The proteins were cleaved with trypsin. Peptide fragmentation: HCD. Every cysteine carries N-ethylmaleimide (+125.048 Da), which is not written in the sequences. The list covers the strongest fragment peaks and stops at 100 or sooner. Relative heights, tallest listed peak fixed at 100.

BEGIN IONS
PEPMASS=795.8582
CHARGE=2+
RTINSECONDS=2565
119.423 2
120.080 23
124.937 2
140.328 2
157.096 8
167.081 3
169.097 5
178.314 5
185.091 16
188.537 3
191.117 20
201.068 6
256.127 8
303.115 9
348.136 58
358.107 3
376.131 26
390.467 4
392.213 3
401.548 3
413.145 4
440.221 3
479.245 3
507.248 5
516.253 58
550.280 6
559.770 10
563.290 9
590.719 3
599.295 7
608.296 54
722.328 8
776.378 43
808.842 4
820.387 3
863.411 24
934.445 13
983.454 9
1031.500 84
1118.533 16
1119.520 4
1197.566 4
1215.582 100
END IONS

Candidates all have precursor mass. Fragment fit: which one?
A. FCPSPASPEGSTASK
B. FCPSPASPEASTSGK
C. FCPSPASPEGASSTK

FCPSPASPEASTSGK, choice B. The b and y ion matches total 12 for A, 14 for B and 12 for C.

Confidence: very strong, 99%
Ion assignments: F immonium (120.080); internal PS-28 (157.096); internal PS-18 (167.081); internal PA (169.097); internal PS (185.091); internal SPA (256.127); a2 (348.136); b2 (376.131); y4 (392.213); y5 (479.245); y11-18^2+ (507.248); y11^2+ (516.253); y6 (550.280); y12^2+ (559.770); y13-18^2+ (599.295); y13^2+ (608.296); y14^2+ (722.328); y8 (776.378); y9 (863.411); y10 (934.445); y11 (1031.500); y12 (1118.533); y13-18 (1197.566); y13 (1215.582)